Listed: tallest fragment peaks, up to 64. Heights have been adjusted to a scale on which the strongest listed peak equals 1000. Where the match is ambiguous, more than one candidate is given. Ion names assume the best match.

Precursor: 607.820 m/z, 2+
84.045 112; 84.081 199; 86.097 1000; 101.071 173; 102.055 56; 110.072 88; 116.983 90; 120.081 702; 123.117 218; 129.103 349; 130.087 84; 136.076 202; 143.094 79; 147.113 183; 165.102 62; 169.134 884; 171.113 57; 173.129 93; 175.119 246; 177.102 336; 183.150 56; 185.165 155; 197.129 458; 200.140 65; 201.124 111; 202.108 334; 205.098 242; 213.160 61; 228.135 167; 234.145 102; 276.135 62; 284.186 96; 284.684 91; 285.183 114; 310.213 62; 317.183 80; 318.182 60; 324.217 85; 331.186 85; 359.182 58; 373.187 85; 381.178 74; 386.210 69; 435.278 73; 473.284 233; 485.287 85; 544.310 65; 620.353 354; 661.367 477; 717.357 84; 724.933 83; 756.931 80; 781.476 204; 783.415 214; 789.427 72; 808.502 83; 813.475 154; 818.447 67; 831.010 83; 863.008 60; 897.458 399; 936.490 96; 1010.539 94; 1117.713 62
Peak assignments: y1+ +R = 175.119 | y4+ +GLQ = 473.284 | y5+ +F = 620.353 | y6+ +Y = 783.415 | y7+ +N = 897.458 | y8+ +I = 1010.539 | b2+ +GF = 205.098 | b3+ +I = 318.182 | a2+ = 177.102 | immonium Q-NH3 = 84.045 | immonium L/I = 86.097 | immonium Q = 101.071 | immonium F = 120.081 | immonium Y = 136.076
Rank 1: GFINYFGLQR
Chance of being right: 99%
Elemental formula: C58H83N15O14
Calculated mass: 1213.6244 Da
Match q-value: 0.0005
Source protein: tRNA Pseudouridine Synthase D domain-containing protein (PUS, D7G805)
Protein positions: 557-566
Organism: Ectocarpus siliculosus
Probable second peptide in the scan: TDKPFQVAFQPEFLR (3+), giving y5+ = 661.367 | b6+ = 717.357 | y6+ = 789.427 | y7+ = 936.490

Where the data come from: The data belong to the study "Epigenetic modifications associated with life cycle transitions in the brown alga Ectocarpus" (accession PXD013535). Sample organism: Ectocarpus siliculosus. Experimental condition: strain: Ec32; material: histones from isolated nuclei; extract: acid-extracted histones, SDS-PAGE gel band, protease digest. The digest was prepared with trypsin. Spectra were acquired by HCD fragmentation; the instrument was Q Exactive HF-X.